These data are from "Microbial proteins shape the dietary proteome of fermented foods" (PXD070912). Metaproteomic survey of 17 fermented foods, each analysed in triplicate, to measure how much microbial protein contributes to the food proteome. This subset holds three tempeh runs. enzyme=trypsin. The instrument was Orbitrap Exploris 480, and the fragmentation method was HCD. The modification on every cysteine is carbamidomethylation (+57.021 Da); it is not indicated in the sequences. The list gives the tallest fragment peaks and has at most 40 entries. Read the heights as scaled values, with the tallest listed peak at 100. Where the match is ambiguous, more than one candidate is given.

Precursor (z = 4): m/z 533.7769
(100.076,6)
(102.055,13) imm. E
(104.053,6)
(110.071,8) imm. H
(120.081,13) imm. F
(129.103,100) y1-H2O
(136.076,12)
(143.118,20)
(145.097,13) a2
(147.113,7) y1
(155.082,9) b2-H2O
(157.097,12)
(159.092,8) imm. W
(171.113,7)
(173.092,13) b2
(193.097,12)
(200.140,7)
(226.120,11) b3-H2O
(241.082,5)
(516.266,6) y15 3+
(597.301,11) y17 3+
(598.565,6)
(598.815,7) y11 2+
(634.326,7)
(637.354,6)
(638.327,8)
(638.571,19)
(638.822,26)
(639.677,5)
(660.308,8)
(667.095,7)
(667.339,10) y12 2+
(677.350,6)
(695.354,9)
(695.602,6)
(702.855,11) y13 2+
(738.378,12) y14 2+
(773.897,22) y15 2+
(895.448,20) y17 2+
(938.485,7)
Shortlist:
#1 ATAVGWAAAHFSAEKTVEGTK 90%
Modifications: none
Formula: C95H146N26O30
Calculated monoisotopic mass: 2131.0698 Da
Error: +4.1 ppm
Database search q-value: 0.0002
Measured neutral mass: 2131.078 Da